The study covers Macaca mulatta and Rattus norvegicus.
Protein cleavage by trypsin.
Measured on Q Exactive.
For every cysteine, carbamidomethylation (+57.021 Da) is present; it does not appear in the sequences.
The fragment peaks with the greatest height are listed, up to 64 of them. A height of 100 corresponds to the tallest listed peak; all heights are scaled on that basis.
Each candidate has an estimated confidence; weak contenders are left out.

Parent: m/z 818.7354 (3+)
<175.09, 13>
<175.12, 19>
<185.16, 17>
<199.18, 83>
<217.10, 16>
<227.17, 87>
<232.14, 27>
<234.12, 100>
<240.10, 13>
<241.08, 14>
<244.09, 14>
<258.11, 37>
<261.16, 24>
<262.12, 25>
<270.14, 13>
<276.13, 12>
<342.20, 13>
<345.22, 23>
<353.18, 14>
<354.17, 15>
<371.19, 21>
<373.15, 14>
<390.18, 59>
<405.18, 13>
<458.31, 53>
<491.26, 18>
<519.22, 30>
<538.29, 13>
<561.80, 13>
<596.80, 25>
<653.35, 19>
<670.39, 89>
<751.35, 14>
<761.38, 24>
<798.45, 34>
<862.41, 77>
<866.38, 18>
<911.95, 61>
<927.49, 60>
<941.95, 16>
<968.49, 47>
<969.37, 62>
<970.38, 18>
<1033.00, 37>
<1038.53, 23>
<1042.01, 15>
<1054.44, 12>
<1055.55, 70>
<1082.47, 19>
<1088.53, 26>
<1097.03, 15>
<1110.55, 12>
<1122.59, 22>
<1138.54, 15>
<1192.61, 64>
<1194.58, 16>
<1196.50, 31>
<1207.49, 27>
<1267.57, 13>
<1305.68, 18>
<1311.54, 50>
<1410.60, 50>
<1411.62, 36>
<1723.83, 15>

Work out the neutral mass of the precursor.
By the relation M = (m/z − 1.00728) × 3, M is 2453.184 Da.

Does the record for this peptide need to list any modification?
Nope.

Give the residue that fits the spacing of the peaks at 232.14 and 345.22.
The separation is 113.08, consistent with leucine or isoleucine (L/I) at residue mass 113.08.

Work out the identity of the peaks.
y1 +R 175.12
y2 +G 232.14
y3 +L 345.22
y4 +I 458.31
y6 +PD 670.39
y7 +Q 798.45
y8 +E 927.49
y9 +Q 1055.55
y10 +H 1192.61
y10^2+ 596.80
y11 +L 1305.68
y11^2+ 653.35
y13^2+ +SE 761.38
y15 +SD 1723.83
y15^2+ 862.41
y16^2+ +V 911.95
y17^2+ +L 968.49
y18^2+ +E 1033.00
y19^2+ +Q 1097.03
b2 +NF 262.12
b3 +Q 390.18
b4 +E 519.22
y9-NH3 1038.53
y19-NH3^2+ 1088.53
b3-NH3 373.15
a2 234.12
internal IL-CO 199.18
internal IL 227.17
internal QE-H2O 240.10
internal QE 258.11
internal FQ 276.13
internal ELV 342.20
internal QEL-H2O 353.18
internal QEL 371.19
internal FQE 405.18

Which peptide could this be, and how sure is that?
  NFQELVSDSELHQEQPDILGR	0.99